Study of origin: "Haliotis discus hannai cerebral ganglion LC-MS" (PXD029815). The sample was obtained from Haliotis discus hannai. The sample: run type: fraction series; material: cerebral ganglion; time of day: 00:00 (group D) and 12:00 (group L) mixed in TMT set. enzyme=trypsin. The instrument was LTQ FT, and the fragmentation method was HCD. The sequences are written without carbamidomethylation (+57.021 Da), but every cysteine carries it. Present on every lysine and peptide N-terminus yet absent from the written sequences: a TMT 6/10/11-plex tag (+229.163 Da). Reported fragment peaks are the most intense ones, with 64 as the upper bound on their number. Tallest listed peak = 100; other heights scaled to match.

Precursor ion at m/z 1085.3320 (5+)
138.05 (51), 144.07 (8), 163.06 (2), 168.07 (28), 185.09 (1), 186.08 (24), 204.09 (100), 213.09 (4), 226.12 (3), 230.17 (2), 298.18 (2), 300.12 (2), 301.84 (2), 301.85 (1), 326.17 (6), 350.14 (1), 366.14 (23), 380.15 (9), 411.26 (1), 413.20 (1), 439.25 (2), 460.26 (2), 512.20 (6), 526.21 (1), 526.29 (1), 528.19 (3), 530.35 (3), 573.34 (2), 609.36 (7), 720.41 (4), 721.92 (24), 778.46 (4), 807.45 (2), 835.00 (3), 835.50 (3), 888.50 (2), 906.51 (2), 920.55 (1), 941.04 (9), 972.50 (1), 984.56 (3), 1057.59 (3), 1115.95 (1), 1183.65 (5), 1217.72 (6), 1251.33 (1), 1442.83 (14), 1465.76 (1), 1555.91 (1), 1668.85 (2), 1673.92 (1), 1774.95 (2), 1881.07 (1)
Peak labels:
m/z 530.35: y3 +PGK
m/z 920.55: y6 +AYR
m/z 1217.72: y9 +PTV
m/z 609.36: y9++
m/z 1442.83: y11 +PQ
m/z 721.92: y11++
m/z 1555.91: y12 +L
m/z 778.46: y12++
m/z 835.00: y13++ +I
m/z 1881.07: y15 +PD
m/z 941.04: y15++
m/z 984.56: y16++ +S
m/z 460.26: b2 +TE
m/z 573.34: b3 +L
m/z 720.41: b4 +F
m/z 807.45: b5 +S
m/z 906.51: b6 +V
m/z 1465.76: b12
m/z 888.50: b6-H2O
m/z 138.05: ox HexNAc fragment
m/z 144.07: ox HexNAc fragment
m/z 168.07: ox HexNAc-2H2O
m/z 186.08: ox HexNAc-H2O
m/z 204.09: ox HexNAc
m/z 366.14: ox HexHexNAc
m/z 512.20: ox HexHexNAcFuc
m/z 528.19: ox Hex2HexNAc
m/z 1115.95: Y0+++
m/z 1183.65: Y1+++
m/z 1251.33: Y2+++
m/z 1774.95: Y1++
m/z 185.09: internal SP
m/z 213.09: internal PD
m/z 226.12: internal PQ
m/z 298.18: internal LSP
m/z 300.12: internal SPD
m/z 326.17: internal PDI
m/z 413.20: internal LSPD
m/z 439.25: internal PDIL
m/z 230.17: tag ion
m/z 835.50: y13++ isotope
Top hit: TELFSVNGTSLSPDILPQPTVAYRPGK with an N-glycan of about 2077 Da, composition not settled
Confidence: 90%
Observed mass: 5421.624 Da